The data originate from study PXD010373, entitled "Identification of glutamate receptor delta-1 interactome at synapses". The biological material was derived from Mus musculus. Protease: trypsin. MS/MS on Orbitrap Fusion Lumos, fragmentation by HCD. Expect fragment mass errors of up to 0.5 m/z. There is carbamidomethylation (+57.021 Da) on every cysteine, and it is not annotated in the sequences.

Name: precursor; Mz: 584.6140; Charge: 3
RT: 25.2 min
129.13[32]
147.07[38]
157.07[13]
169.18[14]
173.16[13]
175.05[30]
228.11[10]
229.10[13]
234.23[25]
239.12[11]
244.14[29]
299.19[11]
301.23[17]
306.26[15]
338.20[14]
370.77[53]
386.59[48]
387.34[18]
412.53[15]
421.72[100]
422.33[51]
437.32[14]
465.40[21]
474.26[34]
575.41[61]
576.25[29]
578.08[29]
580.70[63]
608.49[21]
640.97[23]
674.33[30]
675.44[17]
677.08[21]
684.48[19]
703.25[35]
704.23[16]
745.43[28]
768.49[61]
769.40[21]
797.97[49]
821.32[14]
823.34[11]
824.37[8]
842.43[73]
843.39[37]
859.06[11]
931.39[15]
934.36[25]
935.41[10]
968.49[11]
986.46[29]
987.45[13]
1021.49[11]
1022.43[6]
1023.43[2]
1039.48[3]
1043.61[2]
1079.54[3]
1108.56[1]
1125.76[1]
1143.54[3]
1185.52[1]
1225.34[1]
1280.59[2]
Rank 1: SSSSSSSGVGSPAVTPTEK
Match probability: 99%
Molecular formula: C70H118N20O32 | Mass error: -1.1 ppm | Matched intensity: 44% | Backbone bonds with an ion: 9 of 18 | From protein: SLIT-ROBO Rho GTPase-activating protein 3 (Srgap3, Q812A2) | Residues: 1068-1086 | Organism: Mus musculus | Precursor neutral mass: 1750.820 Da
Identified fragments: y1+ (147.07), y4+ (474.26), y5+ (575.41), y6+ (674.33), y7+ (745.43), y8+ (842.43), y8++ (421.72), y9++ (465.40), y10+ (986.46), b2+ (175.05), b10+ (823.34), y1-H2O+ (129.13), y10-H2O+ (968.49), b2-H2O+ (157.07), b3-H2O+ (244.14), y5+ iso1 (576.25), y6+ iso1 (675.44), y8+ iso1 (843.39), y10+ iso1 (987.45)